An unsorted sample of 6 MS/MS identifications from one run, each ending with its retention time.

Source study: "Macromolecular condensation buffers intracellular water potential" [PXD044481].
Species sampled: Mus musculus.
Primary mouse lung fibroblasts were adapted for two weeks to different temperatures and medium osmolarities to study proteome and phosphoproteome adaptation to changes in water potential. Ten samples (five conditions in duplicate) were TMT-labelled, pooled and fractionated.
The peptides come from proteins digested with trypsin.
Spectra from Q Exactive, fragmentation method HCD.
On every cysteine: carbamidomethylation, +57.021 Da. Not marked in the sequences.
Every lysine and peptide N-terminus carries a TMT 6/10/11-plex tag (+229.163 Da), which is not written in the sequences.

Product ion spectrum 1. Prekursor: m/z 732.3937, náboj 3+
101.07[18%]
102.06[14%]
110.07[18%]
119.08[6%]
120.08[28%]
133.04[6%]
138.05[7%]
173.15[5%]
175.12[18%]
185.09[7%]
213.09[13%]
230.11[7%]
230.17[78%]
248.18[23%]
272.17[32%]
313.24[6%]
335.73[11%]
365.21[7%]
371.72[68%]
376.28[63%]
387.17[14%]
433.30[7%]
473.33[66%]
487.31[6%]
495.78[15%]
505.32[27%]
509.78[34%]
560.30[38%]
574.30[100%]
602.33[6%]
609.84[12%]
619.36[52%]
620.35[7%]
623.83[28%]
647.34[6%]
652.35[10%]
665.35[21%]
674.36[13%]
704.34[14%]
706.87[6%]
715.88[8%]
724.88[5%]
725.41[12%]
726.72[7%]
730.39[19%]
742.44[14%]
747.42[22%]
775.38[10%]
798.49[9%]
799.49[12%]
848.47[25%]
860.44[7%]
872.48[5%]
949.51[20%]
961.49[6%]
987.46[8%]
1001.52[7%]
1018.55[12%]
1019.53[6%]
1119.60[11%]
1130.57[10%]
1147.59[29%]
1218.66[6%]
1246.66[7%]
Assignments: 376.28 -> y1 +K, 505.32 -> y2 +E, 619.36 -> y3 +N, 747.42 -> y4 +Q, 848.47 -> y5 +T, 949.51 -> y6 +T, 742.44 -> b4, 371.72 -> b4++, 1018.55 -> b6 +FE, 509.78 -> b6++, 1147.59 -> b7 +E, 574.30 -> b7++, 1246.66 -> b8 +V, 623.83 -> b8++, 674.36 -> b9++ +T, 724.88 -> b10++ +T, 487.31 -> y2-H2O, 602.33 -> y3-NH3, 730.39 -> y4-NH3, 365.21 -> y4-H2O++, 725.41 -> b4-NH3, 872.48 -> b5-NH3, 1001.52 -> b6-NH3, 1130.57 -> b7-NH3, 665.35 -> b9-H2O++, 715.88 -> b10-H2O++, 1119.60 -> a7, 1218.66 -> a8, 726.72 -> prec-NH3+++, 230.11 -> int TQ, 101.07 -> Imm-Q, 102.06 -> Imm-E, 120.08 -> Imm-F, 230.17 -> cleaved tag
First choice: LRQDFEEVTTQNEK
Match probability: 99%
Next best: -
Retention time: 95.6 min

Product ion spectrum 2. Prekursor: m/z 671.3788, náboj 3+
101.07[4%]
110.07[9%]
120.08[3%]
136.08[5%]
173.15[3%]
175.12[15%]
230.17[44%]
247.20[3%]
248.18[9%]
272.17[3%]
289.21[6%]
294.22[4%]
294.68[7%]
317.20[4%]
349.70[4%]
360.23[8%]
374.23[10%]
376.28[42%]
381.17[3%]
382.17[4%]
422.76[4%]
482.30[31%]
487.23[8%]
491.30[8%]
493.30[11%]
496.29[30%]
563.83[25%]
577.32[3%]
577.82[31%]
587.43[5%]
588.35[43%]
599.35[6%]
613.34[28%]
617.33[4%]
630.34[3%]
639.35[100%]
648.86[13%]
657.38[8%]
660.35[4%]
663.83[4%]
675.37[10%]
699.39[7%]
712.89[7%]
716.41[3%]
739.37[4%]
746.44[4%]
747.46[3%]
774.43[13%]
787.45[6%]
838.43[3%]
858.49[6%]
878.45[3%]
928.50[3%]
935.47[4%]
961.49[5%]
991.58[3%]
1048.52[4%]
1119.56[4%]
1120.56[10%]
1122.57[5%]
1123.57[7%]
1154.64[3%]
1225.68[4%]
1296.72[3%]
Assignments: 376.28 -> y1 +K, 491.30 -> y2 +D, 588.35 -> y3 +P, 294.68 -> y3++, 716.41 -> y4 +Q, 787.45 -> y5 +A, 858.49 -> y6 +A, 587.43 -> b1 +K, 294.22 -> b1++, 747.46 -> b2 +C, 374.23 -> b2++, 422.76 -> b3++ +P, 991.58 -> b4 +F, 496.29 -> b4++, 1154.64 -> b5 +Y, 577.82 -> b5++, 1225.68 -> b6 +A, 613.34 -> b6++, 1296.72 -> b7 +A, 648.86 -> b7++, 712.89 -> b8++ +Q, 699.39 -> y4-NH3, 349.70 -> y4-H2O++, 101.07 -> Imm-Q, 120.08 -> Imm-F, 136.08 -> Imm-Y, 230.17 -> cleaved tag
First choice: KCPFYAAQPDK
Match probability: 99%
Next best: -
Retention time: 84.2 min

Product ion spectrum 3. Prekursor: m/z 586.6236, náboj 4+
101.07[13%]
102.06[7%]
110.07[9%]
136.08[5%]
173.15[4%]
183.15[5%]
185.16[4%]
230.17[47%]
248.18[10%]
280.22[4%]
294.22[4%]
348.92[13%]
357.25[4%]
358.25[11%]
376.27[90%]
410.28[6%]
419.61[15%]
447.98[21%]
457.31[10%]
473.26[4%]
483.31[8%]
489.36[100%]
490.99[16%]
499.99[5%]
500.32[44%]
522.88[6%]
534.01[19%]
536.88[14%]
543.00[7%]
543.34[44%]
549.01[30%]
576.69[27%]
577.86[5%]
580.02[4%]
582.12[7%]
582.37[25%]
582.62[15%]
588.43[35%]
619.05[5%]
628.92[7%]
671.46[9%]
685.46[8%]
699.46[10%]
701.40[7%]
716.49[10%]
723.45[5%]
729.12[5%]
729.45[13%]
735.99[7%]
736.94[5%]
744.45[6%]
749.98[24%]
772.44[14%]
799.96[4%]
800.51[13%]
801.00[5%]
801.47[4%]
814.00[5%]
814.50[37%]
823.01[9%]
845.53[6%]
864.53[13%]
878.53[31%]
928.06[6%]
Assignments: 376.27 -> y1 +K, 489.36 -> y2 +I, 588.43 -> y3 +V, 716.49 -> y4 +Q, 845.53 -> y5 +E, 294.22 -> b1++ +K, 536.88 -> b3++ +QK, 628.92 -> b5++ +PS, 419.61 -> b5+++, 685.46 -> b6++ +L, 457.31 -> b6+++, 749.98 -> b7++ +E, 500.32 -> b7+++, 814.50 -> b8++ +E, 543.34 -> b8+++, 878.53 -> b9++ +Q, 928.06 -> b10++ +V, 619.05 -> b10+++, 699.46 -> y4-NH3, 582.12 -> prec-H2O++++, 582.37 -> prec-NH3++++, 101.07 -> Imm-Q, 102.06 -> Imm-E, 230.17 -> cleaved tag, 582.62 -> prec-NH3++++ isotope
First choice: KQKPSLEEQVIK
Match probability: 99%
Next best: -
Retention time: 92.2 min

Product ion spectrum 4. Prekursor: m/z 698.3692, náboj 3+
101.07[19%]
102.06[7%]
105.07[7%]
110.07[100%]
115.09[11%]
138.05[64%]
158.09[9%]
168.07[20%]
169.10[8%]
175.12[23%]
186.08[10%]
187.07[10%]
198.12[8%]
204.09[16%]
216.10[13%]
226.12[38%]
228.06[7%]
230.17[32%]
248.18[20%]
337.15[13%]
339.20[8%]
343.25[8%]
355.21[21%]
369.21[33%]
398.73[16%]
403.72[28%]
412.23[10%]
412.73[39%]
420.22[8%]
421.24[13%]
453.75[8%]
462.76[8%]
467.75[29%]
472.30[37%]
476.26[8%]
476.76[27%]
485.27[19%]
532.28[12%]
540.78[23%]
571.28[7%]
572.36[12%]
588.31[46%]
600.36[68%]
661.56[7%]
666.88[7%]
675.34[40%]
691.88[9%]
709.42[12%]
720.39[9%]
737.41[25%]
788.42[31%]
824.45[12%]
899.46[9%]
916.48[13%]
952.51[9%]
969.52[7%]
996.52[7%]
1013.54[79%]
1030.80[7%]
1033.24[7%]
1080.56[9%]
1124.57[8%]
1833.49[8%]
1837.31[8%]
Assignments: 175.12 -> y1 +R, 420.22 -> y4 +TSG, 588.31 -> y6 +PA, 675.34 -> y7 +S, 788.42 -> y8 +L, 916.48 -> y9 +Q, 1013.54 -> y10 +P, 343.25 -> b1 +L, 472.30 -> b2 +E, 600.36 -> b3 +Q, 737.41 -> b4 +H, 369.21 -> b4++, 824.45 -> b5 +S, 412.73 -> b5++, 952.51 -> b6 +Q, 476.76 -> b6++, 1080.56 -> b7 +Q, 540.78 -> b7++, 158.09 -> y1-NH3, 571.28 -> y6-NH3, 899.46 -> y9-NH3, 996.52 -> y10-NH3, 1124.57 -> y11-NH3, 720.39 -> b4-NH3, 403.72 -> b5-H2O++, 467.75 -> b6-H2O++, 532.28 -> b7-NH3++, 572.36 -> a3, 709.42 -> a4, 169.10 -> int PA, 198.12 -> int QP-CO, 216.10 -> int SQ, 226.12 -> int QP, 339.20 -> int PQL, 101.07 -> Imm-Q, 102.06 -> Imm-E, 110.07 -> Imm-H, 230.17 -> cleaved tag
First choice: LEQHSQQPQLSPATSGR
Match probability: 99%
Next best: -
Retention time: 58.5 min

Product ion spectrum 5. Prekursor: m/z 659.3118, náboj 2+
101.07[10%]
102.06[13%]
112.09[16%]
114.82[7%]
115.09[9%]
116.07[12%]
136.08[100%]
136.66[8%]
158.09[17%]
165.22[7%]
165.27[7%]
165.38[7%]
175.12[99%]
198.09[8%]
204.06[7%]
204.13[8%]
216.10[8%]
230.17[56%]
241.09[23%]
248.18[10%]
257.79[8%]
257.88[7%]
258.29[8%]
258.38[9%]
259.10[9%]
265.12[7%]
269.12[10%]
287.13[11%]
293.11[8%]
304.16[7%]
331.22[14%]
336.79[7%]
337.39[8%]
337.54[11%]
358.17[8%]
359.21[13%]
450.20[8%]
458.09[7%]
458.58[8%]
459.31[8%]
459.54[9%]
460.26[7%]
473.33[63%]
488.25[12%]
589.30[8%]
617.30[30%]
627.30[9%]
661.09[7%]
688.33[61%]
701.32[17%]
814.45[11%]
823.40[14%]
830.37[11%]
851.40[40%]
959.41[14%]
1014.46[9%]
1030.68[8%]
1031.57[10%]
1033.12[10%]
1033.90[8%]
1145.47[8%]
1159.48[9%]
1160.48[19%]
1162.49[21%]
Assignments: 175.12 -> y1 +R, 304.16 -> y2 +E, 701.32 -> y5 +AYY, 830.37 -> y6 +E, 959.41 -> y7 +E, 359.21 -> b1 +E, 488.25 -> b2 +E, 617.30 -> b3 +E, 688.33 -> b4 +A, 851.40 -> b5 +Y, 1014.46 -> b6 +Y, 158.09 -> y1-NH3, 287.13 -> y2-NH3, 450.20 -> y3-NH3, 331.22 -> a1, 460.26 -> a2, 589.30 -> a3, 823.40 -> a5, 265.12 -> int YE-CO, 293.11 -> int YE, 102.06 -> Imm-E, 112.09 -> Imm-R-NH3, 136.08 -> Imm-Y, 230.17 -> cleaved tag
First choice: EEEAYYER
Match probability: 99%
Next best: -
Retention time: 48.0 min

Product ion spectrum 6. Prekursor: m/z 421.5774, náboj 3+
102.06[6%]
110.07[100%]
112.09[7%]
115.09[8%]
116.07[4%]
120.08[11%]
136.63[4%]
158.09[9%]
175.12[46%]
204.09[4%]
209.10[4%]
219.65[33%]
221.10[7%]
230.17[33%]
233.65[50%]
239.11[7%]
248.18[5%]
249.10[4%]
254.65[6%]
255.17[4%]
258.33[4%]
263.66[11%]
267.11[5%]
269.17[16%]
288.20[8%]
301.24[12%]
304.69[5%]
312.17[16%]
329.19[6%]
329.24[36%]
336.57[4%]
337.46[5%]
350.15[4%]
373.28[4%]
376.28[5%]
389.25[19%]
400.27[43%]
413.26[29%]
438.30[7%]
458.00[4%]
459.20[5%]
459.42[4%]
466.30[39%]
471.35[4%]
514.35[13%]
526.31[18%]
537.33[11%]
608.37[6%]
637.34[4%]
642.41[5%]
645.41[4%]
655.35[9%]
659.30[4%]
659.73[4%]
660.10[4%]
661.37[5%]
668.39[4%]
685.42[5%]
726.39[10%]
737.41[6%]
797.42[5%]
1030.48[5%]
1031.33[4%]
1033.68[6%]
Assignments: 175.12 -> y1 +R, 288.20 -> y2 +L, 389.25 -> y3 +T, 526.31 -> y4 +H, 263.66 -> y4++, 655.35 -> y5 +E, 726.39 -> y6 +A, 797.42 -> y7 +A, 312.17 -> y8+++ +H, 329.24 -> b1 +V, 466.30 -> b2 +H, 233.65 -> b2++, 537.33 -> b3 +A, 269.17 -> b3++, 608.37 -> b4 +A, 304.69 -> b4++, 737.41 -> b5 +E, 158.09 -> y1-NH3, 254.65 -> y4-H2O++, 637.34 -> y5-H2O, 301.24 -> a1, 438.30 -> a2, 209.10 -> int HA, 221.10 -> int HT-H2O, 239.11 -> int HT, 249.10 -> int EH-H2O, 267.11 -> int EH, 102.06 -> Imm-E, 110.07 -> Imm-H, 112.09 -> Imm-R-NH3, 230.17 -> cleaved tag
First choice: VHAAEHTLR
Match probability: 99%
Next best: -
Retention time: 42.0 min